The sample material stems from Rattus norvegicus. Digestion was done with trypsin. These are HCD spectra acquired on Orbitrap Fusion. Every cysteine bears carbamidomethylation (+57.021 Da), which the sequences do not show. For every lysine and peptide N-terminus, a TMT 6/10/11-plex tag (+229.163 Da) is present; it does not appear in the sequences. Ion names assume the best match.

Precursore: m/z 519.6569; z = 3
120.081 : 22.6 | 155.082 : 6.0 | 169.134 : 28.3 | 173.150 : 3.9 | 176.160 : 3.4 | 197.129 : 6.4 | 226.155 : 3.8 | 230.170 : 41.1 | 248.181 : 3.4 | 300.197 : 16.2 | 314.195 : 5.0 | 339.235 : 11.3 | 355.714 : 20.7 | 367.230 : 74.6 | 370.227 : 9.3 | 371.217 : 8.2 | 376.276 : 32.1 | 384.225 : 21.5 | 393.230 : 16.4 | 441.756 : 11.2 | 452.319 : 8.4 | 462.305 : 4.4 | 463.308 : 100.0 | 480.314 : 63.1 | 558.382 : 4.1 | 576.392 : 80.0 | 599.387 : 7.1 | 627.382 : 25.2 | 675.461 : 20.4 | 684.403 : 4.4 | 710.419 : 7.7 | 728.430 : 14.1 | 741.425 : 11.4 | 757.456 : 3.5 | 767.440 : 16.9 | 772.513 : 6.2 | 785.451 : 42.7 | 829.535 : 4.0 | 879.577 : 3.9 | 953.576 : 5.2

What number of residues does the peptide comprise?
Residue count: 10.

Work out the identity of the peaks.
y1 at 376.276 | y2 at 463.308 | y3 at 576.392 | y4 at 675.461 | y5 at 772.513 | y6 at 829.535 | b1 at 367.230 | b2 at 480.314 | b3 at 627.382 | b3^2 at 314.195 | b4 at 728.430 | b5 at 785.451 | b5^2 at 393.230 | b6^2 at 441.756 | y3-H2O at 558.382 | b2-H2O at 462.305 | b4-H2O at 710.419 | b4-H2O^2 at 355.714 | b5-H2O at 767.440 | b5-H2O^2 at 384.225 | a1 at 339.235 | a2 at 452.319 | a3 at 599.387 | a5 at 757.456 | GP internal at 155.082 | PV-CO internal at 169.134 | PV internal at 197.129 | immonium F at 120.081 | cleaved tag at 230.170

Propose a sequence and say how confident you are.
HLFTGPVLSK, probability 99%